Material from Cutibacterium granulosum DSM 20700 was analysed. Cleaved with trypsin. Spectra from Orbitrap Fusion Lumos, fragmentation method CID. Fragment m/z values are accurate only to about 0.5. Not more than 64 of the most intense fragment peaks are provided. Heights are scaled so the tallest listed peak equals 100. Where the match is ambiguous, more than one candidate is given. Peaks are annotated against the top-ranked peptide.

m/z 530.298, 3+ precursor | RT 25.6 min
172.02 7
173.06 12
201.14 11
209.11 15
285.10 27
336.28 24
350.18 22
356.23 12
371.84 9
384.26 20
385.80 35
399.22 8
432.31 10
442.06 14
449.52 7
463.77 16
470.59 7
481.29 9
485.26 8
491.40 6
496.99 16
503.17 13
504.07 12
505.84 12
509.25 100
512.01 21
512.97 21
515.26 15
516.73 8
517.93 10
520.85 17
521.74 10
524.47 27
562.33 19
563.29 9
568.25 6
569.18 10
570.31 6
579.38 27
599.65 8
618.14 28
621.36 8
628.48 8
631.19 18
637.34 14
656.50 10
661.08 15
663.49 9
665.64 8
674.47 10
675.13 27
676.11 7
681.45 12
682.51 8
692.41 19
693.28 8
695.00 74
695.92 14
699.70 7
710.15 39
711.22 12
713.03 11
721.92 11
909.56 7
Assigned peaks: 695.00 y12 2+, 579.38 y5 or b10 2+, 524.47 precursor-H2O 3+, 692.41 y6, 562.33 y5-NH3, 631.19 y11 2+, 505.84 b9 2+, 681.45 b6, 173.06 a2, 201.14 b2, 721.92 b13 2+, 674.47 y6-H2O, 432.31 y4, 656.50 b12-H2O 2+, 563.29 y5-NH3 iso1, 665.64 b12 2+, 485.26 b4, 693.28 y6 iso1, 449.52 b8 2+
Ranked matches:
1. AEKRPVSEIM[Oxidation]ATLK [high, 99%]
Modifications: oxidation on M10
Formula: C68H121N19O22S
Bonds covered: 9 of 13
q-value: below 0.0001
Organism: Cutibacterium granulosum
Residues whose order the peaks leave open: A1-E2, P5-V6, S7-E8, A11-T12